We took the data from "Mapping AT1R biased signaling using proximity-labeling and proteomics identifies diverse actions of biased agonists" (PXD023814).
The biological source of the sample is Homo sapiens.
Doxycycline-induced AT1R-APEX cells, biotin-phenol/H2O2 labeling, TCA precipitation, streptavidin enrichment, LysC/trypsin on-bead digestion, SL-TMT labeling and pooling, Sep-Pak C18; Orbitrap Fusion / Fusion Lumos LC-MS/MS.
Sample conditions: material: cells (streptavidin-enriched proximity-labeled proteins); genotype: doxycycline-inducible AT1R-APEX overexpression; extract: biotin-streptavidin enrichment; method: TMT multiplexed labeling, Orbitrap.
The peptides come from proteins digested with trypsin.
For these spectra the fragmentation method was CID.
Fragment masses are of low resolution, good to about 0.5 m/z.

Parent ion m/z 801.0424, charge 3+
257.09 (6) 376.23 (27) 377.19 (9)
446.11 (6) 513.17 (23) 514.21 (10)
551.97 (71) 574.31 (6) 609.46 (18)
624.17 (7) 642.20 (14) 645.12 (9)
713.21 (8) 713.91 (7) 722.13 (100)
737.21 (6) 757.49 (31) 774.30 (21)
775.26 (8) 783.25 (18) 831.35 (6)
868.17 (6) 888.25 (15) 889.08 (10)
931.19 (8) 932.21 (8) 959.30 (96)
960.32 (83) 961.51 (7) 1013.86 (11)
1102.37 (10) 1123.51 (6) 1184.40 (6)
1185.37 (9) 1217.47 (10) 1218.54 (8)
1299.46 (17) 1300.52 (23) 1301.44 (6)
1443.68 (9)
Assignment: (+229.16)-SEAGAEGGAPQN(+0.98)GC(+57.02)QDEHK(+229.16)
Estimated probability: 99%
Modified residues: a TMT 6/10/11-plex tag on the N-terminus, deamidation on N12, carbamidomethylation on C14 and a TMT 6/10/11-plex tag on K19; Theoretical neutral mass: 2400.1018 Da; Explained intensity: 73%; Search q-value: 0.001; Species: Homo sapiens
Matched peaks:
ion	m/z
y_1	376.23
y_2	513.17
y_2++	257.09
y_3	642.20
y_7	1102.37
y_7++	551.97
y_8	1217.47
y_10++	722.13
y_11++	757.49
b_2	446.11
b_4	574.31
b_5	645.12
b_6	774.30
b_7	831.35
b_8	888.25
b_9	959.30
b_11	1184.40
b_12	1299.46
b_18++	1013.86
y_3-H2O	624.17
y_8++ or y_15+++	609.46
y_1 13C	377.19
y_2 13C	514.21
b_6 13C	775.26
b_8 13C	889.08
y_8 13C	1218.54